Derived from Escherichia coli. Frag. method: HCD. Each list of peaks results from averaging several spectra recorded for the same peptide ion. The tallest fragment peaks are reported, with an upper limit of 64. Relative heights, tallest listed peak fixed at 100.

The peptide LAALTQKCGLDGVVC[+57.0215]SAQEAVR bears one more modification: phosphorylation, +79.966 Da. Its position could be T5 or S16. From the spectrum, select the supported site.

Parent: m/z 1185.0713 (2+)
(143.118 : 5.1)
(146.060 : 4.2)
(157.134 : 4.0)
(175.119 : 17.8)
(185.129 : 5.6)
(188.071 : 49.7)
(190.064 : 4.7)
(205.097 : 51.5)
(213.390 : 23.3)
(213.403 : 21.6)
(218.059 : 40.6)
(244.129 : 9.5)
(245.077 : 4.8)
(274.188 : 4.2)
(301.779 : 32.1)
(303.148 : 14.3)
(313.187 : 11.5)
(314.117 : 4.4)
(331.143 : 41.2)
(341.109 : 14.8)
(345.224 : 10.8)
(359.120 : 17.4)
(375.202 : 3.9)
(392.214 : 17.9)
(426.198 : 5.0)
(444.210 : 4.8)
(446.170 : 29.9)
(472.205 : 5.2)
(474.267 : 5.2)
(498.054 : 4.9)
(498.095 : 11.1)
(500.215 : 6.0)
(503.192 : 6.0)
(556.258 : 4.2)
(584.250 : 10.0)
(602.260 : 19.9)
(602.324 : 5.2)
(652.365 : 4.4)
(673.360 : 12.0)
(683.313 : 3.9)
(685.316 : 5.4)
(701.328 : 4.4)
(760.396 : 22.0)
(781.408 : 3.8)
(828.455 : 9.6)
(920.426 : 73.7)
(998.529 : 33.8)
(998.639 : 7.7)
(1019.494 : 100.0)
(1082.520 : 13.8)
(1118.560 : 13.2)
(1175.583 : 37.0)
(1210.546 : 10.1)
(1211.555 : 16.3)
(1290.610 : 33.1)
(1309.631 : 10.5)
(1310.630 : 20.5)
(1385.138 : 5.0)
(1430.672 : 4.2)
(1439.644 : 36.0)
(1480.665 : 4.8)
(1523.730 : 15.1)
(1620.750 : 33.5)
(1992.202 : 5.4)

Answer: T5 (LAALT[+79.9663]QKCGLDGVVC[+57.0215]SAQEAVR). A fit to y8 at 920.426, y9 at 1019.494 and y11 at 1175.583 is obtained with T5 and not with S16.

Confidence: 0.99
Fragment ions: a2 (157.134), y1 (175.119), b2 (185.129), y2 (274.188), y3 (345.224), y4 (474.267), y5 (602.324), y6 (673.360), y7 (760.396), y8 (920.426), y9 (1019.494), y10 (1118.560), y11 (1175.583), y12 (1290.610)